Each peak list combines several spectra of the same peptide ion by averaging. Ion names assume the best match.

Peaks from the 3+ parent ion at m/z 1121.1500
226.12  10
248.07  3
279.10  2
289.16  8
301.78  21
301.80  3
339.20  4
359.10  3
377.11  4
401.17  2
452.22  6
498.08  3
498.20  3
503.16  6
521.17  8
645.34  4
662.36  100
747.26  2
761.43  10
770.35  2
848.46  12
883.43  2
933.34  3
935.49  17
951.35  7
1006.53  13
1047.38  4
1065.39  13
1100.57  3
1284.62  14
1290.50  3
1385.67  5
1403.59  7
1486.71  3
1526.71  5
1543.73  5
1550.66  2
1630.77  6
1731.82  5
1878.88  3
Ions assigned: y5 662.36; y8 935.49; y11 1284.62; b10 1065.39; y9 1006.53; y7 848.46; PQ internal 226.12; y6 761.43; y2 289.16; b5 521.17; b9 951.35; b13 1403.59; y15 1630.77; b5-H2O 503.16; y3 452.22; y12 1385.67; y14-NH3 1526.71; y14 1543.73; b10-H2O 1047.38; y5-NH3 645.34; PQL internal 339.20; b3 377.11; b9-H2O 933.34; b12 1290.50; b2 248.07; b3-H2O 359.10; y13 1486.71; b14 1550.66; b7 747.26; YD internal 279.10
Putative IDs:
- C(cam)SEGSPEGFNPQLFT(ph)SGTTYDASSVPLYNR (80%)
- C(cam)SEGSPEGFNPQLFTS(ph)GTTYDASSVPLYNR (20%)
The fragments leave the site open.
Protein match: Dipeptide-binding protein (dppA, P23847)
Taxon: Escherichia coli

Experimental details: The origin of the sample is Escherichia coli. These are HCD spectra.